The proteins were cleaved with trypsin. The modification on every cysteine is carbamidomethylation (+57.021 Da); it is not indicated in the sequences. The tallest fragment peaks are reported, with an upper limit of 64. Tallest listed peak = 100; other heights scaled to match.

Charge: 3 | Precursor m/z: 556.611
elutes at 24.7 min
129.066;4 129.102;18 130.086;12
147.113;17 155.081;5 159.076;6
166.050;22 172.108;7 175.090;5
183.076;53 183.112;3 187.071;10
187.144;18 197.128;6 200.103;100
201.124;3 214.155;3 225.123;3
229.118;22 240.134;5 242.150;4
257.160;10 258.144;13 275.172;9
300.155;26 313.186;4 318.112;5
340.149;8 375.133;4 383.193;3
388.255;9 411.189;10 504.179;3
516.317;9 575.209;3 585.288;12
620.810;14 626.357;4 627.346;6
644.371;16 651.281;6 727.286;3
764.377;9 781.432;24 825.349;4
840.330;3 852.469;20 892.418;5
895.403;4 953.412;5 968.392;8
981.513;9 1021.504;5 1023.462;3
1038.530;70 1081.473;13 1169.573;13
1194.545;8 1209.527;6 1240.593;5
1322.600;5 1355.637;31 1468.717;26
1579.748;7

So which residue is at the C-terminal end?
K = lysine.

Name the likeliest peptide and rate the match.
AQIDAMGEAHQQLQK
P(correct): 0.99

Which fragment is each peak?
- y1-H2O, 129.102
- y1-NH3, 130.086
- y1, 147.113
- int(DA-CO), 159.076
- a2, 172.108
- b2-NH3, 183.076
- int(DA), 187.071
- b2, 200.103
- int(ID-CO), 201.124
- int(QI-CO), 214.155
- int(ID), 229.118
- int(QI), 242.150
- y2-H2O, 257.160
- y2-NH3, 258.144
- y2, 275.172
- int(IDA), 300.155
- b3, 313.186
- int(DAM), 318.112
- int(DAMG), 375.133
- y3, 388.255
- b4-NH3, 411.189
- y4, 516.317
- y10++, 585.288
- y11++, 620.810
- y5-NH3, 627.346
- y5, 644.371
- y6, 781.432
- y7, 852.469
- y8, 981.513
- y9-NH3, 1021.504
- y9, 1038.530
- y10, 1169.573
- y12, 1355.637
- y13, 1468.717
- y14-NH3, 1579.748

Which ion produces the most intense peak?
Ion: b2. m/z: 200.103. Corresponds to the first 2 residues (AQ), charge 1+.

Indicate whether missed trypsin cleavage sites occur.
Missed cleavages: none.

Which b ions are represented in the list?
b2 and b3.